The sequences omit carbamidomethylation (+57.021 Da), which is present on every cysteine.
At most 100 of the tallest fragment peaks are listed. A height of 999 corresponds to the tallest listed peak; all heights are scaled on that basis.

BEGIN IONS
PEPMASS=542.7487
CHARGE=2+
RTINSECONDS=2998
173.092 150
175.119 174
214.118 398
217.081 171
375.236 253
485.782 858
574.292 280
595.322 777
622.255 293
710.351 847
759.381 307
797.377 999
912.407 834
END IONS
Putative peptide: ATDSN(+0.98)GYSIR (prob. 99%)
PTMs: deamidation on N5
Formula: C44H69N13O19
Monoisotopic mass: 1083.4833 Da
Error: -0.4 ppm
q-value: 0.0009
Precursor neutral mass: 1083.483 Da
Ion assignments: y1+ +R (175.119) | y3+ +SI (375.236) | y5+ +GY (595.322) | y6+ +N(+0.98) (710.351) | y7+ +S (797.377) | y8+ +D (912.407) | b2+ +AT (173.092) | internal-TD (217.081)

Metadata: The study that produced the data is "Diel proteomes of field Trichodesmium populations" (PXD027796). The peptides come from proteins digested with trypsin. The instrument used was Q Exactive HF.